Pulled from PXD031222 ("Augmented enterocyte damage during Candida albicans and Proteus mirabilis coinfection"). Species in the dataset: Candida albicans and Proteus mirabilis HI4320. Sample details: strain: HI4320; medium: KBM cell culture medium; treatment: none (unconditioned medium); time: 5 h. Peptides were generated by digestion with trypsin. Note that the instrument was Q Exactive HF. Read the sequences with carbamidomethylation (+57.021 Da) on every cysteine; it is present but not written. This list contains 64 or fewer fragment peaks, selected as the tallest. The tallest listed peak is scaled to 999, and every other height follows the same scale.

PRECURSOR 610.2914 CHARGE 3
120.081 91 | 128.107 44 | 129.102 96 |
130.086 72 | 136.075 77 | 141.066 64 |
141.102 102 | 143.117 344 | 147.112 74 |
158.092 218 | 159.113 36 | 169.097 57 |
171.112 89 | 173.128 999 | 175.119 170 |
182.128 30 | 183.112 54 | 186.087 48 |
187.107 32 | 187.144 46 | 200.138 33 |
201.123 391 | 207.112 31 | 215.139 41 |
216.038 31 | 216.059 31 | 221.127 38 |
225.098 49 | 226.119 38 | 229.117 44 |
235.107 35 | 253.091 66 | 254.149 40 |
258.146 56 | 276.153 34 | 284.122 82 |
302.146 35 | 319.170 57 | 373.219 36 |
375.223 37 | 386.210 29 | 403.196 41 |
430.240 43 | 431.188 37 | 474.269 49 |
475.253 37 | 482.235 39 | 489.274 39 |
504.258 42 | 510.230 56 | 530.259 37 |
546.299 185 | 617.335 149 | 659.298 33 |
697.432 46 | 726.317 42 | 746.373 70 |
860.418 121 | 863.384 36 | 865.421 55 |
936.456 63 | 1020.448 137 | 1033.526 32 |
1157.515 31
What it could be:
* SLVSGLDHCNEAGGLSGR [near certain]
Modifications: only the fixed ones | Chemical formula: C73H121N25O28S | Precursor error: -0.5 ppm | Backbone bonds with an ion: 10 of 17 | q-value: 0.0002 | Protein match: Dihydroorotate dehydrogenase (quinone) (pyrD, B4EVC3) | Position in protein: 252-269 | Species: Proteus mirabilis | Neutral mass: 1827.852 Da | Stretches of unproven order: S1-L2, V3-D7, G14-L15, S16-G17
Assigned peaks: a2 173.13 | b2 201.12 | internal-GL-CO 143.12 | y1-NH3 158.09 | y6 546.30 | y1 175.12 | y7 617.34 | y10 1020.45 | y9 860.42 | internal-GL 171.11 | y8 746.37 | internal-DH 253.09 | internal-VS-H2O 169.10 | y3 319.17 | internal-SGL 258.15 | b2-H2O 183.11 | internal-DH-CO 225.10 | internal-AGG 186.09 | internal-LD 229.12 | y5 489.27 | internal-VS-CO 159.11 | y3-NH3 302.15 | internal-VS 187.11 | y11 1157.52